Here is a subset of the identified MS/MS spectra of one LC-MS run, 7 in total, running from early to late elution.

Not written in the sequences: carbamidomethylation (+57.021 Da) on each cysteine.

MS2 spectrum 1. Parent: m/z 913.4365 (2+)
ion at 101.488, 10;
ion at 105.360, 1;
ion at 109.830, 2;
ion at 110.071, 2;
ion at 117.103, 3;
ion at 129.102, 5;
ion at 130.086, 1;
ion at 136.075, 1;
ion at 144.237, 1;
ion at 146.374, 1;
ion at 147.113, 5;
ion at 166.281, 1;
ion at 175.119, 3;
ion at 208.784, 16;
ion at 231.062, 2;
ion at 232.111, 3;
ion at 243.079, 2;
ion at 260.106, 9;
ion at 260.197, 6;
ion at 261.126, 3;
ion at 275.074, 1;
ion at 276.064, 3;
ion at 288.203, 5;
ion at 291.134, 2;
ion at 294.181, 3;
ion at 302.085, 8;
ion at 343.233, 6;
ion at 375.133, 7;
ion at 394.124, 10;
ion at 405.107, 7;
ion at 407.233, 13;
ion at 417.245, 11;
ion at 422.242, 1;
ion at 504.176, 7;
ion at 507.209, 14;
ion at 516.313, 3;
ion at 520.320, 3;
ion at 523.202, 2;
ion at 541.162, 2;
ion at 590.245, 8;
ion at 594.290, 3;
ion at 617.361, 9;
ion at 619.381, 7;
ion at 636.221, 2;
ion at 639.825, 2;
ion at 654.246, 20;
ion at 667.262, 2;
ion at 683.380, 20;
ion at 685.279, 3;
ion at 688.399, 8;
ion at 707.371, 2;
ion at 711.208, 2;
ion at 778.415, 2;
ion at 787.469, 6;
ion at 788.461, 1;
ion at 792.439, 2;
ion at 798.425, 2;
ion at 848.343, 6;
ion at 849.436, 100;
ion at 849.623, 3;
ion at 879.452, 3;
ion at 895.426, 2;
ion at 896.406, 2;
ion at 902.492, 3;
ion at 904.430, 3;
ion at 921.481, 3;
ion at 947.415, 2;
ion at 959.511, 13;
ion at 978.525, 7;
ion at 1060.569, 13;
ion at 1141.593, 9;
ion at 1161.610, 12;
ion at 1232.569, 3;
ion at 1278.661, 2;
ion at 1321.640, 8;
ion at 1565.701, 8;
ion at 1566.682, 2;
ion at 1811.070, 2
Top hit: STEETHYVTALGDQFK
Match confidence: fairly high, 90%
Alternatives: none in contention
Fragment annotation:
- 110.071: imm(H)
- 129.102: y1-H2O
- 130.086: y1-NH3
- 136.075: imm(Y)
- 147.113: y1
- 294.181: y2
- 422.242: y3
- 594.290: y5
- 639.825: y11++
- 667.262: b6-H2O
- 685.279: b6
- 707.371: y6
- 778.415: y7
- 848.343: b7
- 879.452: y8
- 904.430: precursor-H2O++
- 947.415: b8
- 978.525: y9
- 1141.593: y10
- 1232.569: b11
- 1278.661: y11
Another precursor seems to contribute: VCDECTTGDVATVELR/2 at m/z 912.91, with y1 175.119, b2 260.106, y2 288.203, b3 375.133, y3 417.245, b4 504.176, y4 516.313, y5 617.361, y6 688.399, y7 787.469, y8 902.492, y9 959.511, y10 1060.569, y11 1161.610, y12 1321.640

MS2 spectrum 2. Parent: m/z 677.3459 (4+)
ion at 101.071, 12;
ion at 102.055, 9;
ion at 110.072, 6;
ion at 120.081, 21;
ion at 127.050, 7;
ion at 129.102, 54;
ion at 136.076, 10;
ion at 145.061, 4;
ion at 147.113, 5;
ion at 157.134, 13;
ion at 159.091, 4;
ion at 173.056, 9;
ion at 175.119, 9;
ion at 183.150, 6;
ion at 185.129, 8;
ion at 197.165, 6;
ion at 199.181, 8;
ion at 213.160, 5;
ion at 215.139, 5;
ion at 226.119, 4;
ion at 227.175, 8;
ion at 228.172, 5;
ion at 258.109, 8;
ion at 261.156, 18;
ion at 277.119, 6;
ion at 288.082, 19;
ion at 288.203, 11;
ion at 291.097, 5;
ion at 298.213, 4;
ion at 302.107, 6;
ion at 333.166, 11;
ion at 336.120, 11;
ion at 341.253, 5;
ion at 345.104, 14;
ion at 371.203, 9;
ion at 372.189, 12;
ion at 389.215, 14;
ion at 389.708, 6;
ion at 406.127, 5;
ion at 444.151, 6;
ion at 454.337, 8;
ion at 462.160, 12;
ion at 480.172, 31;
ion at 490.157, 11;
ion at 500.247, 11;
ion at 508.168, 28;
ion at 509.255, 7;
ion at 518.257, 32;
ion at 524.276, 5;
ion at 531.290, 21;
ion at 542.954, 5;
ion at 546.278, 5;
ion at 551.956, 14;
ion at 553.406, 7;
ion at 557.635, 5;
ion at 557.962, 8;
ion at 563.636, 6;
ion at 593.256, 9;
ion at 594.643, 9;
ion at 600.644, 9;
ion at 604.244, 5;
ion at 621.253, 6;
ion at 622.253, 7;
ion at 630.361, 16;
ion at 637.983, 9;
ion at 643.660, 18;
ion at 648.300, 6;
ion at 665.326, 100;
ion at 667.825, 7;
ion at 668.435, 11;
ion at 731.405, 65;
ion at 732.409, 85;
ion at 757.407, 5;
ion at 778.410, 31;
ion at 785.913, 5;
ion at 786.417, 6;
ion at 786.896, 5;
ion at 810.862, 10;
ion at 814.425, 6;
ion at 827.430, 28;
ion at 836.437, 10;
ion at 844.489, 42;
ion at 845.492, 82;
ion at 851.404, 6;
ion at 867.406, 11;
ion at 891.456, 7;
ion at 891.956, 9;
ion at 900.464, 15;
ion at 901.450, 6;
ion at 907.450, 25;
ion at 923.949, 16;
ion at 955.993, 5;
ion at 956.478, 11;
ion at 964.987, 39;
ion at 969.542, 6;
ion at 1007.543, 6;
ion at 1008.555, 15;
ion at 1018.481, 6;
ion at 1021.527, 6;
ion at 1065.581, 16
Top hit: KVLIVDWDVHHGNGTQEIFEQNK
Match confidence: high, 99%
Alternatives: none in contention
Fragment annotation:
- 101.071: imm(Q)
- 102.055: imm(E)
- 110.072: imm(H)
- 120.081: imm(F)
- 129.102: y1-H2O
- 147.113: y1
- 159.091: imm(W)
- 228.172: b2
- 261.156: y2
- 333.166: y5++
- 341.253: b3
- 371.203: y3-H2O
- 372.189: y3-NH3
- 389.215: y3
- 389.708: y6++
- 454.337: b4
- 500.247: y4-H2O
- 509.255: y8-H2O++
- 518.257: y4
- 524.276: b14+++
- 553.406: b5
- 557.962: b15+++
- 600.644: b16+++
- 643.660: b17+++
- 648.300: y5-NH3
- 665.326: y5
- 668.435: b6
- 757.407: b13++
- 778.410: y6
- 785.913: b14++
- 786.417: b14++ M+1
- 827.430: b15-H2O++
- 836.437: b15++
- 891.456: b16-H2O++
- 891.956: b16-NH3++
- 900.464: b16++
- 907.450: y7
- 956.478: b17-NH3++
- 964.987: b17++
- 969.542: b8
- 1018.481: y8-NH3
- 1021.527: b18++

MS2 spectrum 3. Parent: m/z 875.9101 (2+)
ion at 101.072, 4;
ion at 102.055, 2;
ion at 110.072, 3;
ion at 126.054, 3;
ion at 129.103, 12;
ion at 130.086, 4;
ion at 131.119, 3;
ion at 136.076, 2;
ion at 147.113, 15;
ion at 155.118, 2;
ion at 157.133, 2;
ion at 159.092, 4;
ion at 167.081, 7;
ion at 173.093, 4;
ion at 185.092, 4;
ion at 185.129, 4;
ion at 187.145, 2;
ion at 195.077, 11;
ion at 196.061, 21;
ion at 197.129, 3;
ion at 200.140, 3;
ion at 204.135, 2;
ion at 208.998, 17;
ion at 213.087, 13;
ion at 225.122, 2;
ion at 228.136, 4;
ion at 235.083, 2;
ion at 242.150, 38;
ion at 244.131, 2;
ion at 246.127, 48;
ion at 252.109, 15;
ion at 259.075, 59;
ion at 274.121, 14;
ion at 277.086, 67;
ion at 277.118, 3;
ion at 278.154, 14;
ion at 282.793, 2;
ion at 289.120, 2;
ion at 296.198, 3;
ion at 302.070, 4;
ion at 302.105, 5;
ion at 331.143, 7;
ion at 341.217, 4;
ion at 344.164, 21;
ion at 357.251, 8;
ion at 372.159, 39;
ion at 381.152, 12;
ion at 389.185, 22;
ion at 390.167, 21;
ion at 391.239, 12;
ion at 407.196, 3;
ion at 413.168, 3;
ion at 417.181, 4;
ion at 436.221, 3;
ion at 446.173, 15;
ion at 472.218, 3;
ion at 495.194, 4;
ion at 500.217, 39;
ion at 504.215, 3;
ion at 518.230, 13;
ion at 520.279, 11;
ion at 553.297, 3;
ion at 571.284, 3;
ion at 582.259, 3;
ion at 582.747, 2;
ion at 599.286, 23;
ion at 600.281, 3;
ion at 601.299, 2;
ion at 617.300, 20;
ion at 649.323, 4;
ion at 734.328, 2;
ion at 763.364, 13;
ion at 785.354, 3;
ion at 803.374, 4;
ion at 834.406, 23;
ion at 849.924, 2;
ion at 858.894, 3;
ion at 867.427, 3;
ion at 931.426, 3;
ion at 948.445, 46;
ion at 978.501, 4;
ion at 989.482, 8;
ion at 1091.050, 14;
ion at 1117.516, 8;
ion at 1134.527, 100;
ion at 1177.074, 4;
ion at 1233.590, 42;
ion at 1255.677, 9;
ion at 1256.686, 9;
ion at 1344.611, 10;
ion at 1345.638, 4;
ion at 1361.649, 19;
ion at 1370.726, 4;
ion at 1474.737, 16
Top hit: EM[Oxidation]IQVWNANEELMK
Match confidence: high, 99%
Alternatives: none in contention
Fragment annotation:
- 101.072: imm(Q)
- 102.055: a1
- 129.103: y1-H2O
- 130.086: y1-NH3
- 147.113: y1
- 159.092: imm(W)
- 200.140: internal QV-CO
- 213.087: b2-CH4SO
- 228.136: internal QV
- 242.150: internal IQ
- 259.075: b2-H2O
- 277.086: b2
- 278.154: y2
- 341.217: internal IQV
- 372.159: b3-H2O
- 389.185: internal M[Oxidation]IQ
- 390.167: b3
- 391.239: y3
- 500.217: b4-H2O
- 518.230: b4
- 520.279: y4
- 553.297: b5-CH4SO
- 599.286: b5-H2O
- 617.300: b5
- 649.323: y5
- 763.364: y6
- 785.354: b6-H2O
- 803.374: b6
- 834.406: y7
- 931.426: y8-NH3
- 948.445: y8
- 1117.516: y9-NH3
- 1134.527: y9
- 1233.590: y10
- 1344.611: y11-NH3
- 1361.649: y11
- 1474.737: y12

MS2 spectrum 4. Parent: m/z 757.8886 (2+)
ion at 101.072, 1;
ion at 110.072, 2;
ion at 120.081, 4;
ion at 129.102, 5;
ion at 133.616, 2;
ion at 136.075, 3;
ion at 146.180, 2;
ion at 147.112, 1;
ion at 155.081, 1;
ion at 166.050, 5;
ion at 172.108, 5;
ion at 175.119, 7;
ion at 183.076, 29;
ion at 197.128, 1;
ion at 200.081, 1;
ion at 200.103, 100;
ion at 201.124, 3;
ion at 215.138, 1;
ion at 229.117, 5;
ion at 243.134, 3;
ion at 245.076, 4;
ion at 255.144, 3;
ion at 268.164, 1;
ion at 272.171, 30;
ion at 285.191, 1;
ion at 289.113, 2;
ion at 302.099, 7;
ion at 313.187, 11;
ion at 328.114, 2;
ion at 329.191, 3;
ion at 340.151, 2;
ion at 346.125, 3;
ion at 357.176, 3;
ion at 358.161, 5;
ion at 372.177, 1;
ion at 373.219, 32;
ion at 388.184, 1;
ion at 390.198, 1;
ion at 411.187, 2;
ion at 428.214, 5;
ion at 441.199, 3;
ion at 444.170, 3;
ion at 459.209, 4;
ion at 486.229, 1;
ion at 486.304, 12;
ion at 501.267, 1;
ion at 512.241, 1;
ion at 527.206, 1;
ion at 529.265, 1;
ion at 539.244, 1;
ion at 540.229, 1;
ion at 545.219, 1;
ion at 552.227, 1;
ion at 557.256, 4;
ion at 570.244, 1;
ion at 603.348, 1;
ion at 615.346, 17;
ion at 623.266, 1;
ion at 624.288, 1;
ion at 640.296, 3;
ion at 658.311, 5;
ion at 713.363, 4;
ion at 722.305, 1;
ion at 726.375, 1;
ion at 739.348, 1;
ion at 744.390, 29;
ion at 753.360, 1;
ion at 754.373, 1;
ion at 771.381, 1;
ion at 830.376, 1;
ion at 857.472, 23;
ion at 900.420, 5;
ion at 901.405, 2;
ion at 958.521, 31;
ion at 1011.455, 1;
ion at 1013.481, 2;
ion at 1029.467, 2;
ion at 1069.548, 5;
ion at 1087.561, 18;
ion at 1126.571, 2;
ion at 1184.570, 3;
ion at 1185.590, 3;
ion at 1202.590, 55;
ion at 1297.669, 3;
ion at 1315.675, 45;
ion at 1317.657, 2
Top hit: AQIDETLEEITPR
Match confidence: high, 99%
Alternatives: none in contention
Fragment annotation:
- 101.072: imm(Q)
- 172.108: a2
- 175.119: y1
- 183.076: b2-NH3
- 197.128: internal TL-H2O
- 200.103: b2
- 201.124: internal ID-CO
- 215.138: internal TL
- 229.117: internal ID
- 243.134: internal LE
- 245.076: internal DE
- 255.144: y2-NH3
- 272.171: y2
- 285.191: a3
- 313.187: b3
- 328.114: internal DET-H2O
- 340.151: internal IDE-H2O
- 346.125: internal DET
- 357.176: internal QID
- 358.161: internal IDE
- 372.177: internal LEE
- 373.219: y3
- 411.187: b4-NH3
- 428.214: b4
- 459.209: internal IDET
- 486.304: y4
- 529.265: a5
- 539.244: b5-H2O
- 540.229: b5-NH3
- 557.256: b5
- 615.346: y5
- 640.296: b6-H2O
- 713.363: y12-H2O++
- 726.375: y6-H2O
- 744.390: y6
- 771.381: b7
- 857.472: y7
- 958.521: y8
- 1011.455: b9-H2O
- 1029.467: b9
- 1069.548: y9-H2O
- 1087.561: y9
- 1184.570: y10-H2O
- 1202.590: y10
- 1297.669: y11-H2O
- 1315.675: y11

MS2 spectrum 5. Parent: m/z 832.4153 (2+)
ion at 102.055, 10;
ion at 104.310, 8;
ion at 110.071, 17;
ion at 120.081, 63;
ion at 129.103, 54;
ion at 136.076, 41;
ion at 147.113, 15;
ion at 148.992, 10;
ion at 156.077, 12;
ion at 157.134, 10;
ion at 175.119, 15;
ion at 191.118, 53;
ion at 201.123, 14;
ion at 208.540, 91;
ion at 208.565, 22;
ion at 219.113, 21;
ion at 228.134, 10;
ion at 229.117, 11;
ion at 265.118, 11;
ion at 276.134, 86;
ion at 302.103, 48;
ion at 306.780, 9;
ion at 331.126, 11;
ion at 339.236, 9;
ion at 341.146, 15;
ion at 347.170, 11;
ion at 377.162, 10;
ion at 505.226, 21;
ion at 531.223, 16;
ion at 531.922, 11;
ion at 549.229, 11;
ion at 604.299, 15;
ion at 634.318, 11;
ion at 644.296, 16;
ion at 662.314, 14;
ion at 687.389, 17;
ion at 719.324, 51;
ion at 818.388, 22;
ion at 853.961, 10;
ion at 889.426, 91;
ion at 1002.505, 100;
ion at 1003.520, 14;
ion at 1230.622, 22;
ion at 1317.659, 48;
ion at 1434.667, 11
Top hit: AFGASDIIAVDVQDDK
Match confidence: high, 99%
Alternatives: none in contention
Fragment annotation:
- 120.081: imm(F)
- 129.103: y1-H2O
- 147.113: y1
- 191.118: a2
- 201.123: internal DI-CO
- 219.113: b2
- 228.134: internal VQ
- 229.117: internal DI
- 276.134: b3
- 331.126: internal GASD
- 347.170: b4
- 377.162: y3
- 505.226: y4
- 531.223: b6-H2O
- 549.229: b6
- 604.299: y5
- 634.318: a7
- 662.314: b7
- 719.324: y6
- 818.388: y7
- 889.426: y8
- 1002.505: y9
- 1230.622: y11
- 1317.659: y12

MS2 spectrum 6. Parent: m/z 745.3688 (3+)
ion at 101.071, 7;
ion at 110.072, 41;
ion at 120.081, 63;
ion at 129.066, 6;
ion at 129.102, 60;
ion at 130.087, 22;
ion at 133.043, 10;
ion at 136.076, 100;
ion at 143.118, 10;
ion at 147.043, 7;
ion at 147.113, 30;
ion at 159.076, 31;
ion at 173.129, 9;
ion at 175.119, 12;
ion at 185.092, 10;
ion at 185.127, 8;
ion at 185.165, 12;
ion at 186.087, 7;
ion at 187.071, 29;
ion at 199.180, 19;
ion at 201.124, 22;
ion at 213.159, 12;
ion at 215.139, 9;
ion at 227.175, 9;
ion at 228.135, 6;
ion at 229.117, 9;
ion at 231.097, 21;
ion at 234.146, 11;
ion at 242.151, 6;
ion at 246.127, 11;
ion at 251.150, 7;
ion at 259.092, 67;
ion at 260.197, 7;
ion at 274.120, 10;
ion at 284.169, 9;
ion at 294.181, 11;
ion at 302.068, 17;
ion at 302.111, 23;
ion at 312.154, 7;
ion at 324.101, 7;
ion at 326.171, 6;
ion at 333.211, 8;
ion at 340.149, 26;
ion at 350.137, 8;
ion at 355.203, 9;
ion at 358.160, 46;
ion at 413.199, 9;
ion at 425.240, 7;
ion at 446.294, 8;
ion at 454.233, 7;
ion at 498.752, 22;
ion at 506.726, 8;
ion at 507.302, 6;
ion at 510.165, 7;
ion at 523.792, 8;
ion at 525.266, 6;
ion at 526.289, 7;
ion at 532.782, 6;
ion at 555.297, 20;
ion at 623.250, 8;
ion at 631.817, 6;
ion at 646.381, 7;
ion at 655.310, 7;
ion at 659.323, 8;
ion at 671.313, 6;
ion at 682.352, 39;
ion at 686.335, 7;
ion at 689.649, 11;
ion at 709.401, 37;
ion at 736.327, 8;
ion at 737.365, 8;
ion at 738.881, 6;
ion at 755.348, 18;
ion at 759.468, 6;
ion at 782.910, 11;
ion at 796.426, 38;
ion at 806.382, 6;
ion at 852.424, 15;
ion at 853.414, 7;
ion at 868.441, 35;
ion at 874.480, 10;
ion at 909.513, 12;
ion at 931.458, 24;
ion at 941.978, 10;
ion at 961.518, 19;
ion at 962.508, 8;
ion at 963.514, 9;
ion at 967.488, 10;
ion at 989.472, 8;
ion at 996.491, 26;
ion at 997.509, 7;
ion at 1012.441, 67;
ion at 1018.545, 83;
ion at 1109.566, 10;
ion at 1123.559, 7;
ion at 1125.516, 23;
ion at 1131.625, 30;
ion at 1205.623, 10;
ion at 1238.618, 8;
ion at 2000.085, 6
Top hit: EKVADPDIQLICDDTNIFK
Match confidence: fairly high, 90%
Alternatives: none in contention
Fragment annotation:
- 101.071: imm(Q)
- 120.081: imm(F)
- 129.102: y1-H2O
- 130.087: y1-NH3
- 133.043: imm(C(cam))
- 147.113: y1
- 294.181: y2
- 312.154: b6-NH3++
- 326.171: internal PDI
- 454.233: internal PDIQ
- 498.752: b9++
- 506.726: y8++
- 525.266: b5-H2O
- 555.297: b10++
- 755.348: b7
- 852.424: y7
- 868.441: b8
- 996.491: b9
- 1012.441: y8
- 1109.566: b10
- 1125.516: y9
- 1205.623: b11-NH3
- 1238.618: y10

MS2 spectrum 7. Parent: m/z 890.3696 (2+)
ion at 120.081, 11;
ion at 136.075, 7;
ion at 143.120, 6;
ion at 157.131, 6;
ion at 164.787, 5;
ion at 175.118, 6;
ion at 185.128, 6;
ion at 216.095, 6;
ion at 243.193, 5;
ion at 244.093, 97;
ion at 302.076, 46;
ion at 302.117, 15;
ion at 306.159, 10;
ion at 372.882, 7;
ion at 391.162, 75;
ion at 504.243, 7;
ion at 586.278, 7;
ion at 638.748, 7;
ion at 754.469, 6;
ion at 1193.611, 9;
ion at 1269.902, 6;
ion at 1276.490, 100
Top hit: DQFLPYCAFGCDMR
Match confidence: fairly high, 90%
Alternatives: none in contention
Fragment annotation:
- 120.081: imm(F)
- 136.075: imm(Y)
- 175.118: y1
- 216.095: a2
- 244.093: b2
- 306.159: y2
- 391.162: b3
- 504.243: b4
- 638.748: y10++
- 1276.490: y10

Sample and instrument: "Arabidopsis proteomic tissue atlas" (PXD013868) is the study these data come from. The biological material was derived from Arabidopsis thaliana. Sample conditions: strain: Columbia-0; genotype: wild type. Cleavage enzyme: trypsin. Measured on Q Exactive HF (HCD).